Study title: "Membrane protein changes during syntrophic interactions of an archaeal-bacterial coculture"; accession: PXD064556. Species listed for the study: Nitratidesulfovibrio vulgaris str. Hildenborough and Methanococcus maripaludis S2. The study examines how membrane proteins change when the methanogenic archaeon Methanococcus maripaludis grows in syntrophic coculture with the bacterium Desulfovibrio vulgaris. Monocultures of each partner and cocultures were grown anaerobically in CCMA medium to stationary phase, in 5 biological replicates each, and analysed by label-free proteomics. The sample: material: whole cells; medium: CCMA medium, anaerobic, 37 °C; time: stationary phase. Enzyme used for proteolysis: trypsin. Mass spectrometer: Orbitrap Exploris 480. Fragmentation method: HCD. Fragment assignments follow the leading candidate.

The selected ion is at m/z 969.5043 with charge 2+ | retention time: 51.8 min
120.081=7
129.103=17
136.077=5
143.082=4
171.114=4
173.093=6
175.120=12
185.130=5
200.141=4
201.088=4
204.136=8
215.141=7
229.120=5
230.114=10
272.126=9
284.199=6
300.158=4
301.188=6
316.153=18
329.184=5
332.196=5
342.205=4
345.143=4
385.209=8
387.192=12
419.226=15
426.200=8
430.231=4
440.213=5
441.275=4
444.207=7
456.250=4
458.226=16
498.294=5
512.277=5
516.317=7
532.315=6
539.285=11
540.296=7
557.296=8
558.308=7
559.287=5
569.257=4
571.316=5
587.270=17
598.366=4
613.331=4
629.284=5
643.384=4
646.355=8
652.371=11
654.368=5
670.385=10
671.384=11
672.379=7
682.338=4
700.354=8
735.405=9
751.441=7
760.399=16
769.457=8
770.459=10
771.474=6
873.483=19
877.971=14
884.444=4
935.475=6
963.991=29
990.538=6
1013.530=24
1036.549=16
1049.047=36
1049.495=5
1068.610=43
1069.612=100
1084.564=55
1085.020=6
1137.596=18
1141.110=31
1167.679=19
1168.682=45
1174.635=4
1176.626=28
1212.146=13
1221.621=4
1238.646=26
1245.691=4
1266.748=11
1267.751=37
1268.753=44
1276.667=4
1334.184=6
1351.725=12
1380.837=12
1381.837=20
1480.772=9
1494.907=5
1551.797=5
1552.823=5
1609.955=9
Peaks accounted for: 204.14 -> y(2) +GK | 332.20 -> y(3) +Q | 419.23 -> y(4) +S | 532.32 -> y(5) +L | 646.36 -> y(6) +N | 760.40 -> y(7) +N | 873.48 -> y(8) +L | 1036.55 -> y(9) +Y | 1137.60 -> y(10) +T | 1238.65 -> y(11) +T | 1351.73 -> y(12) +L | 1480.77 -> y(13) +E | 1551.80 -> y(14) +A | 316.15 -> b(3) +SDL | 387.19 -> b(4) +A | 458.23 -> b(5) +A | 587.27 -> b(6) +E | 700.35 -> b(7) +L | 129.10 -> y(1)-H2O | 1221.62 -> y(11)-NH3 | 440.21 -> b(5)-H2O | 569.26 -> b(6)-H2O | 682.34 -> b(7)-H2O | 884.44 -> b(9)-H2O | 430.23 -> a(5) | 272.13 -> internal-AAE | 300.16 -> internal-DLA | 385.21 -> internal-LAAE | 136.08 -> immonium Y
Best candidate: SDLAAELTTYLNNLSQGK
Conf.: firm
Mods: none
Molecular formula: C83H136N22O31
Precursor mass error: +10.2 ppm
Cleavages seen: 14 of 17
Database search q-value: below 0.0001
Protein: Mechanosensitive ion channel family protein (DVU_1544, Q72BU0)
Residues: 166-183
Apparently also in the isolation window: TAGVDLLVVPQVIDLVER/2 at m/z 968.56, with 173.09 -> b(2) | 175.12 -> y(1) | 230.11 -> b(3) | 329.18 -> b(4) | 516.32 -> y(4) | 557.30 -> b(6) | 670.39 -> b(7) | 1068.61 -> y(9) | 1167.68 -> y(10) | 1266.75 -> y(11)